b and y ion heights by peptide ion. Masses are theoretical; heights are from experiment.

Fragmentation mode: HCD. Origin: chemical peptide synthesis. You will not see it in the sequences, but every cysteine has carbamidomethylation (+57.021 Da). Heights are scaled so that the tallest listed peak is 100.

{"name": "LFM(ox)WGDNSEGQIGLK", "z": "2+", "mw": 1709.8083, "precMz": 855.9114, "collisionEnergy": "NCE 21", "moz": [147.113, 317.218, 408.195, 594.274, 615.382, 651.296, 652.318, 725.835, 799.369, 831.457, 1060.527, 1117.548, 1303.628, 1394.604], "height": [14, 43, 71, 14, 14, 14, 14, 100, 29, 29, 29, 71, 71, 14], "assignment": ["y(1)", "y(3)", "b(3)", "b(4)", "y(6)", "b(5)", "y(12)++", "y(13)++", "y(14)++", "y(8)", "y(10)", "y(11)", "y(12)", "b(12)"]}

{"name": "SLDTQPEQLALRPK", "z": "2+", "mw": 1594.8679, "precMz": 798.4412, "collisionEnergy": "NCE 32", "moz": [201.123, 244.166, 316.150, 400.267, 417.198, 513.351, 526.317, 545.257, 584.388, 640.870, 697.472, 698.383, 1051.626, 1179.684, 1280.732, 1395.759], "height": [13, 6, 14, 7, 8, 6, 10, 4, 10, 6, 6, 5, 100, 7, 7, 4], "assignment": ["b(2)", "y(2)", "b(3)", "y(3)", "b(4)", "y(4)", "y(9)++", "b(5)", "y(5)", "y(11)++", "y(6)", "y(12)++", "y(9)", "y(10)", "y(11)", "y(12)"]}

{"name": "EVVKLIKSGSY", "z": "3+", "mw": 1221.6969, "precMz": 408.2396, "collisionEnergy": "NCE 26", "moz": [182.081, 229.118, 269.113, 327.676, 384.219, 413.167, 448.266, 456.282, 477.803, 497.800, 521.319, 541.262, 547.334, 569.366, 654.346, 682.450, 767.430, 895.525], "height": [100, 6, 15, 2, 2, 4, 54, 2, 2, 32, 2, 72, 4, 2, 22, 3, 17, 1], "assignment": ["y(1)", "b(2)", "y(2)", "y(6)++", "y(7)++", "y(4)", "y(8)++", "b(4)", "b(9)++", "y(9)++", "b(10)++", "y(5)", "y(10)++", "b(5)", "y(6)", "b(6)", "y(7)", "y(8)"]}

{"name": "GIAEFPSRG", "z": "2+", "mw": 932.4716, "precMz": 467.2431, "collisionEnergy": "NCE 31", "moz": [171.113, 208.616, 232.140, 242.150, 282.150, 319.172, 371.193, 416.225, 563.294, 692.336, 763.373], "height": [38, 6, 1, 18, 8, 4, 4, 86, 86, 44, 100], "assignment": ["b(2)", "y(4)++", "y(2)", "b(3)", "y(5)++", "y(3)", "b(4)", "y(4)", "y(5)", "y(6)", "y(7)"]}

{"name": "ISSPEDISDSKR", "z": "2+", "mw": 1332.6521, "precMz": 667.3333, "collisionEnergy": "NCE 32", "moz": [175.119, 201.123, 390.246, 410.712, 475.233, 505.273, 514.251, 523.759, 567.275, 592.305, 610.791, 629.278, 705.389, 820.416, 949.458, 1046.511, 1133.543, 1220.575], "height": [7, 9, 12, 2, 4, 5, 2, 100, 43, 30, 11, 2, 16, 27, 17, 39, 16, 14], "assignment": ["y(1)", "b(2)", "y(3)", "y(7)++", "y(8)++", "y(4)", "b(5)", "y(9)++", "y(10)++", "y(5)", "y(11)++", "b(6)", "y(6)", "y(7)", "y(8)", "y(9)", "y(10)", "y(11)"]}

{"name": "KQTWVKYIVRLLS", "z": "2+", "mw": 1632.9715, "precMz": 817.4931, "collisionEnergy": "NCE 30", "moz": [257.161, 358.208, 488.319, 544.288, 587.388, 643.356, 689.416, 700.472, 708.430, 753.446, 764.972, 863.535, 991.630, 1090.698, 1276.778, 1377.825], "height": [25, 25, 12, 12, 25, 38, 50, 25, 25, 50, 88, 88, 100, 62, 38, 50], "assignment": ["b(2)", "b(3)", "y(4)", "b(4)", "y(5)", "b(5)", "y(11)++", "y(6)", "b(11)++", "y(12)++", "b(12)++", "y(7)", "y(8)", "y(9)", "y(10)", "y(11)"]}

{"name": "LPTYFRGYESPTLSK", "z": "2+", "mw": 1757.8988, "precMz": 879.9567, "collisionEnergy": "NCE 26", "moz": [234.145, 545.329, 632.361, 823.415, 1127.552, 1214.584], "height": [100, 50, 50, 100, 50, 50], "assignment": ["y(2)", "y(5)", "y(6)", "y(14)++", "b(9)", "b(10)"]}

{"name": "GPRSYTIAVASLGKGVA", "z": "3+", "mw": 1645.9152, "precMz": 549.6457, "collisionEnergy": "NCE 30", "moz": [189.123, 272.676, 316.192, 331.666, 351.711, 388.208, 423.727, 431.261, 473.261, 508.780, 544.345, 552.296, 561.278, 631.377, 662.326, 701.396, 702.414, 729.907, 775.410, 779.441, 801.483, 846.447, 872.520, 945.515, 1016.552, 1103.584, 1216.668, 1273.690], "height": [2, 2, 3, 3, 3, 13, 44, 73, 25, 7, 25, 5, 4, 68, 32, 3, 63, 40, 37, 15, 17, 100, 8, 19, 6, 4, 2, 2], "assignment": ["y(2)", "y(6)++", "y(7)++", "b(6)++", "y(8)++", "b(7)++", "b(8)++", "y(5)", "b(9)++", "b(10)++", "y(6)", "b(11)++", "b(5)", "y(7)", "b(6)", "b(14)++", "y(8)", "b(15)++", "b(7)", "b(16)++", "y(9)", "b(8)", "y(10)", "b(9)", "b(10)", "b(11)", "b(12)", "b(13)"]}

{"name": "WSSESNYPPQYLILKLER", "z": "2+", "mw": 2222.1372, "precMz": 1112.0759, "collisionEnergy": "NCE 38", "moz": [175.119, 274.119, 304.162, 417.246, 545.341, 588.361, 636.887, 658.425, 685.414, 691.268, 771.509, 854.332, 884.593, 1047.656, 1175.715, 1272.767, 1369.820, 1532.884, 1646.927], "height": [10, 5, 3, 9, 10, 1, 10, 15, 22, 1, 8, 4, 9, 13, 4, 29, 100, 6, 2], "assignment": ["y(1)", "b(2)", "y(2)", "y(3)", "y(4)", "y(9)++", "y(10)++", "y(5)", "y(11)++", "b(6)", "y(6)", "b(7)", "y(7)", "y(8)", "y(9)", "y(10)", "y(11)", "y(12)", "y(13)"]}

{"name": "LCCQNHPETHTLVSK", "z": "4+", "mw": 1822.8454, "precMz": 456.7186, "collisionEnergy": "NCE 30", "moz": [147.113, 234.145, 274.122, 333.213, 342.706, 393.229, 421.554, 446.297, 506.277, 517.584, 547.345, 559.921, 570.928, 574.807, 631.828, 639.261, 684.404, 689.785, 695.857, 775.873, 785.452, 914.494, 1011.547], "height": [54, 93, 42, 39, 7, 25, 5, 18, 88, 77, 35, 32, 100, 14, 19, 5, 7, 5, 7, 18, 21, 5, 19], "assignment": ["y(1)", "y(2)", "b(2)", "y(3)", "y(6)++", "y(7)++", "y(11)+++", "y(4)", "y(9)++", "y(13)+++", "y(5)", "b(14)+++", "y(14)+++", "y(10)++", "y(11)++", "b(10)++", "y(6)", "b(11)++", "y(12)++", "y(13)++", "y(7)", "y(8)", "y(9)"]}